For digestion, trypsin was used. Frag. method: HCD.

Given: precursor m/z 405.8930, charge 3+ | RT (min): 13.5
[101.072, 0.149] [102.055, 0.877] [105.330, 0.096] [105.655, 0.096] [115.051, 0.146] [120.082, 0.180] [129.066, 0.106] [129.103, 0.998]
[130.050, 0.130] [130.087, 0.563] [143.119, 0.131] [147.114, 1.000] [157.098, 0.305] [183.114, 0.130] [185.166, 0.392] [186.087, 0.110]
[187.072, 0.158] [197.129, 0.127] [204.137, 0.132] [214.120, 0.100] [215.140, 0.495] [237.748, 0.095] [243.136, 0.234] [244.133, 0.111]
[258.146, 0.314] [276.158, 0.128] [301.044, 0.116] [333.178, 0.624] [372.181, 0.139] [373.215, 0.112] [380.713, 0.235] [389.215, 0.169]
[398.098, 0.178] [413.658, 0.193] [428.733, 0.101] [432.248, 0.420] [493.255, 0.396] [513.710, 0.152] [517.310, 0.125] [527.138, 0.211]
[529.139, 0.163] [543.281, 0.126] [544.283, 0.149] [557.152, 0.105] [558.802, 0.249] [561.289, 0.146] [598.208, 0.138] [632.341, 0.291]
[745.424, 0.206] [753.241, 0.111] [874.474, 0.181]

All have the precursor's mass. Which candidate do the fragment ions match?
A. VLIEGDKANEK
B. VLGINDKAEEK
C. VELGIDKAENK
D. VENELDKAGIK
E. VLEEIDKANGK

It's E: VLEEIDKANGK.

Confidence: very strong
Peak identities: 102.06 = E immonium, 129.10 = y1-H2O, 130.09 = y1-NH3, 147.11 = y1, 185.17 = a2, 204.14 = y2, 372.18 = int. LEE, 373.22 = y7 2+, 389.22 = y4, 428.73 = y8-H2O 2+, 493.26 = y9-H2O 2+, 517.31 = y5, 558.80 = y10 2+, 632.34 = y6, 745.42 = y7, 874.47 = y8